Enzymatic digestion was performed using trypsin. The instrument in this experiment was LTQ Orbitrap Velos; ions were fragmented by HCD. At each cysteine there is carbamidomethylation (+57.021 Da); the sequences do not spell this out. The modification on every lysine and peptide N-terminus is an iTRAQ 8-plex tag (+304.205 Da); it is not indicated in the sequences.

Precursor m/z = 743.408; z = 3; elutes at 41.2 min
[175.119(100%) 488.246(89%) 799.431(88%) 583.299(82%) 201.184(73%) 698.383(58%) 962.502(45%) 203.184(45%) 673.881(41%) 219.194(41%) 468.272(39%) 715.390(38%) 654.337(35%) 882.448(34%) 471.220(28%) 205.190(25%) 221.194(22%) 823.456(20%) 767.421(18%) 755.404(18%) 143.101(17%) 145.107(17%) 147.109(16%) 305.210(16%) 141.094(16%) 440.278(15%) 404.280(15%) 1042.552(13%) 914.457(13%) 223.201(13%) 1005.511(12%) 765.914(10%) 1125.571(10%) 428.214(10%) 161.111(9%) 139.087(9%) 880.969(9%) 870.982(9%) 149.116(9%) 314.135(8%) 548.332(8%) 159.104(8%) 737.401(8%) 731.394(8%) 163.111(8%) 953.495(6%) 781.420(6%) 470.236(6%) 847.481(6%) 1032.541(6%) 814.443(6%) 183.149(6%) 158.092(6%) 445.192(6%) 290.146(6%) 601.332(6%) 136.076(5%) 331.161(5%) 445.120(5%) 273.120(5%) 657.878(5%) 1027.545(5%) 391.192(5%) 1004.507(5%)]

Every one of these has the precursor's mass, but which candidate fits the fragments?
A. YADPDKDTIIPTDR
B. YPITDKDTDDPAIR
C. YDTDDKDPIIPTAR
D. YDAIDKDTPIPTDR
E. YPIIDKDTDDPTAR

Answer: D
Compare the matched b and y ions: 11 for A, 4 for B, 8 for C, 23 for D and 4 for E.

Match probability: 99%
Peak labels: 175.12 y1, 488.25 y4, 799.43 y7, 583.30 b2, 698.38 y6, 673.88 y9^2, 468.27 b1, 715.39 b7^2, 654.34 b3, 882.45 b5, 471.22 y4-17, 823.46 y12^2, 767.42 b4, 305.21 cleaved tag, 440.28 a1, 914.46 y8, 765.91 b8^2, 880.97 y13^2, 870.98 b10^2, 314.14 internal DTP, 548.33 internal DK, 737.40 precursor-18^3, 731.39 y10^2, 781.42 y7-18, 470.24 y4-18, 814.44 b9^2, 158.09 y1-17, 290.15 y2, 601.33 y5, 136.08 imm Y, 273.12 y2-17, 657.88 b6^2, 1027.55 b13^2, 391.19 y3